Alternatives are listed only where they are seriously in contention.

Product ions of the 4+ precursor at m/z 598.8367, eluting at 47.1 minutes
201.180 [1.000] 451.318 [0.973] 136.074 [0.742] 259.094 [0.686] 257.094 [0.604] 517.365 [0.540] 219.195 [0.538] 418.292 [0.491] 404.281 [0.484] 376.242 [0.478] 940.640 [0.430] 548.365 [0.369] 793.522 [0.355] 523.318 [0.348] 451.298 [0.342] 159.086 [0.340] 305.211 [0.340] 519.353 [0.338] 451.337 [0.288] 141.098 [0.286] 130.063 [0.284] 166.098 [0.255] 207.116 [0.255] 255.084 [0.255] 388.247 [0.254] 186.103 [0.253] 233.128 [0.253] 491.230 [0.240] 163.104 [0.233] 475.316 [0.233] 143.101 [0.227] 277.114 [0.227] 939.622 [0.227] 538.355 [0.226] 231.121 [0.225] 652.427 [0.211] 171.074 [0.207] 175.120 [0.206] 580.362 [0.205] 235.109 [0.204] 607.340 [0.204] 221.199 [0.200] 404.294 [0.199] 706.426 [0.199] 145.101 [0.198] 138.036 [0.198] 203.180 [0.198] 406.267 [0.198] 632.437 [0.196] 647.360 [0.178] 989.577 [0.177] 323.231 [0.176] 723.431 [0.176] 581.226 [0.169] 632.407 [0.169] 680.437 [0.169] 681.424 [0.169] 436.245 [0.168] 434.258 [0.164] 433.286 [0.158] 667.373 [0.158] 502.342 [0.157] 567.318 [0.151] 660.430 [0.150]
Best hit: (itraq8)-TIIWNGPM(ox)GVFEFEK(itraq8) (fairly confident)
Mods: an iTRAQ 8-plex tag on the N-terminus, oxidation on M8 and an iTRAQ 8-plex tag on K15
Precursor error: +17.5 ppm
Cleavages seen: 6 of 14
Observed mass: 2391.318 Da
Stretches of unproven order: W4-G6, P7-F13
Fragment ions:
* 406.267 = b1
* 451.318 = y1
* 519.353 = b2
* 580.362 = y2
* 632.437 = b3
* 989.577 = b6

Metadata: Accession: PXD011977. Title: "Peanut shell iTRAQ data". Derived from Arachis hypogaea. The sample: run type: fraction series; material: shell; extract: high-pH reversed-phase peptide fraction; itraq channels: mixed treatment conditions. The peptides come from proteins digested with trypsin. Instrument | TripleTOF 5600.